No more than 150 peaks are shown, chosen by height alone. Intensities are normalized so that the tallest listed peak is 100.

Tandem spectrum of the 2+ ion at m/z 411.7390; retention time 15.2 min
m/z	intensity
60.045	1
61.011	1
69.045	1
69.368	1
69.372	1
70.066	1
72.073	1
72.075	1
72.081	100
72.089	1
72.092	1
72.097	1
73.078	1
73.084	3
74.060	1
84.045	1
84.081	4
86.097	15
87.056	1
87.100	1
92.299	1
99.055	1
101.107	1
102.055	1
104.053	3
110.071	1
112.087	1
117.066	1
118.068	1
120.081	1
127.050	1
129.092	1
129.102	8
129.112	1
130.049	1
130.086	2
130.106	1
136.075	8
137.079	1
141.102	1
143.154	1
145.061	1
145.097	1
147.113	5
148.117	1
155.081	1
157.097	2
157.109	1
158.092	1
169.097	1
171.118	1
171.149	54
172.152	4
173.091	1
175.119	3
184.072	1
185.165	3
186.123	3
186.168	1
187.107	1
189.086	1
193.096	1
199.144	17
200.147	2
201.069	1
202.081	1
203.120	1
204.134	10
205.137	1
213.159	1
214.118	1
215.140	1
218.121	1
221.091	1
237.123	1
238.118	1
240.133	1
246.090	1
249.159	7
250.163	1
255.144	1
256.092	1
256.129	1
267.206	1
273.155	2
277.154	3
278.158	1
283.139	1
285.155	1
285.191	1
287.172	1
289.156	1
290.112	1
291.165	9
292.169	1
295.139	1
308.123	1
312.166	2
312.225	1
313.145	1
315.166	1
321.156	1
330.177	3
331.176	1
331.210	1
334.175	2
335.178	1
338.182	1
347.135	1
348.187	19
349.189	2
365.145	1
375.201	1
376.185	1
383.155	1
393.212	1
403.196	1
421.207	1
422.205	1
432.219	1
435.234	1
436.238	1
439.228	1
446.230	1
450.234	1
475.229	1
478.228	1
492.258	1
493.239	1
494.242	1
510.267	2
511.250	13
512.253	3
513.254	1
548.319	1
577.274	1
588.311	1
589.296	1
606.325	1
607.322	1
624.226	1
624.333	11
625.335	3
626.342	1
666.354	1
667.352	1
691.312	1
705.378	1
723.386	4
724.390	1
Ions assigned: 147.11 y1, 204.13 y2, 291.17 y3, 348.19 y4, 511.25 y5, 256.13 y5++, 624.33 y6, 199.14 b2, 312.23 b3, 129.10 y1-H2O, 130.09 y1-NH3, 186.12 y2-H2O, 187.11 y2-NH3, 273.16 y3-H2O, 330.18 y4-H2O, 493.24 y5-H2O, 606.33 y6-H2O, 171.15 a2, 117.07 GS-CO internal, 127.05 GS-H2O internal, 145.06 GS internal, 184.07 GSG-H2O internal, 185.17 VL-CO internal, 193.10 YG-CO internal, 202.08 GSG internal, 213.16 VL internal, 221.09 YG internal, 249.16 LY-CO internal, 277.15 LY internal, 290.11 YGS-H2O internal, 308.12 YGS internal, 334.18 LYG internal, 365.15 YGSG internal, 421.21 LYGS internal, 60.05 immonium S, 72.08 immonium V, 84.08 immonium K-NH3, 86.10 immonium L/I, 101.11 immonium K, 136.08 immonium Y, 87.10 immonium L/I isotope, 137.08 immonium Y isotope, 148.12 y1 isotope, 172.15 a2 isotope, 186.17 VL-CO internal isotope, 200.15 b2 isotope, 205.14 y2 isotope, 250.16 LY-CO internal isotope, 278.16 LY internal isotope, 292.17 y3 isotope, 331.18 y4-H2O isotope, 335.18 LYG internal isotope, 349.19 y4 isotope, 494.24 y5-H2O isotope, 512.25 y5 isotope, 513.25 y5 2nd isotope, 625.34 y6 isotope, 626.34 y6 2nd isotope
Match: VVLYGSGK
Match confidence: 99%
Not ruled out: nothing close
Formula: C38H63N9O11
Cleavages seen: 6 of 7
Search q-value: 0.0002
Probably co-isolated: VGGVATYR, charge 2, m/z 411.73; its peaks: 157.10 b2, 175.12 y1, 214.12 b3, 338.18 y2, 439.23 y3, 510.27 y4, 666.35 y6

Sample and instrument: Peptides were produced with trypsin as the protease. The experiment used HCD for fragmentation.